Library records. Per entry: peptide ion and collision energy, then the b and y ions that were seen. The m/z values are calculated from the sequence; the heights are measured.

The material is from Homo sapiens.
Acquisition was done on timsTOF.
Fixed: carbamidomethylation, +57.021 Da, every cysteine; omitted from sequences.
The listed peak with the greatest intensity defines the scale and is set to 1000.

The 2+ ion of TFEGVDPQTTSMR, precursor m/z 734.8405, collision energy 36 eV
378.166|1000 (b3)
393.191|647 (y3)
435.187|417 (b4)
494.239|301 (y4)
534.256|545 (b5)
595.287|429 (y5)
723.345|359 (y6)
820.398|256 (y7)
935.425|359 (y8)
1034.494|282 (y9)
1220.558|167 (y11)

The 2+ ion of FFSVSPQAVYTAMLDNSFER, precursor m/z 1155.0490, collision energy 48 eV
382.176|500 (b3)
481.245|833 (b4)
568.277|690 (b5)
652.305|1000 (y5)
767.332|702 (y6)
864.425|857 (b8)
963.493|881 (b9)
1011.456|548 (y8)
1082.494|524 (y9)
1183.541|464 (y10)
1346.604|524 (y11)
1445.673|571 (y12)
1542.766|381 (b14)

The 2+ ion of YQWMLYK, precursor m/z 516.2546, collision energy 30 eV
292.129|413 (b2)
310.176|696 (y2)
423.260|543 (y3)
478.208|906 (b3)
554.301|232 (y4)
609.249|254 (b4)
722.333|355 (b5)
740.380|1000 (y5)
868.439|283 (y6)
885.396|783 (b6)

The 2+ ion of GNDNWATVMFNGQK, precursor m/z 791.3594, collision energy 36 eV
287.099|606 (b3)
332.193|379 (y3)
401.142|428 (b4)
446.236|896 (y4)
587.221|463 (b5)
593.304|985 (y5)
658.258|340 (b6)
724.345|689 (y6)
759.306|271 (b7)
823.413|1000 (y7)
858.374|646 (b8)
924.461|424 (y8)
989.415|207 (b9)
995.498|502 (y9)
1136.483|394 (b10)
1181.577|340 (y10)
1250.526|236 (b11)
1295.620|360 (y11)
1410.647|296 (y12)

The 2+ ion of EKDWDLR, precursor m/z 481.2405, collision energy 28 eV
288.203|1000 (y2)
403.230|447 (y3)
589.309|465 (y4)
674.278|465 (b5)
704.336|642 (y5)
787.362|233 (b6)
832.431|365 (y6)

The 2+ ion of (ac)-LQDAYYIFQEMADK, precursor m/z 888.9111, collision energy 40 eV
262.140|589 (y2)
284.160|451 (b2)
333.177|444 (y3)
399.187|866 (b3)
464.217|451 (y4)
470.225|1000 (b4)
593.260|235 (y5)
633.288|302 (b5)
721.319|414 (y6)
796.351|466 (b6)
868.387|713 (y7)
909.435|705 (b7)
981.471|653 (y8)
1056.504|239 (b8)
1144.534|545 (y9)
1184.562|168 (b9)
1307.598|302 (y10)
1313.605|123 (b10)
1378.635|198 (y11)
1493.662|466 (y12)
1621.720|228 (y13)

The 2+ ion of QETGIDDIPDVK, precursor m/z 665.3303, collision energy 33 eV
246.181|472 (y2)
258.108|461 (b2)
359.156|580 (b3)
361.208|313 (y3)
458.261|872 (y4)
571.345|431 (y5)
686.372|128 (y6)
759.316|169 (b7)
801.399|508 (y7)
872.400|256 (b8)
914.483|200 (y8)
971.504|308 (y9)
1072.552|1000 (y10)
1084.479|436 (b10)
1183.548|231 (b11)
1201.595|431 (y11)

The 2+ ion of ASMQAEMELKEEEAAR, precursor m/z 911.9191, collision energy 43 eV
446.236|510 (y4)
575.278|1000 (y5)
618.255|357 (b6)
704.321|592 (y6)
749.296|673 (b7)
832.416|827 (y7)
945.500|377 (y8)
991.422|623 (b9)
1074.543|469 (y9)
1205.583|286 (y10)
1334.626|684 (y11)
1405.663|725 (y12)
1648.719|877 (b15)

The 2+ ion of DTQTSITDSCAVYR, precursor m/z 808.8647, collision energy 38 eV
217.082|801 (b2)
338.182|651 (y2)
345.140|502 (b3)
437.251|521 (y3)
446.188|511 (b4)
508.288|430 (y4)
533.220|195 (b5)
646.304|244 (b6)
668.318|389 (y5)
747.352|674 (b7)
755.350|312 (y6)
862.379|407 (b8)
870.377|814 (y7)
949.411|231 (b9)
971.425|1000 (y8)
1084.509|366 (y9)
1171.541|199 (y10)
1272.589|362 (y11)
1279.547|181 (b12)
1400.647|158 (y12)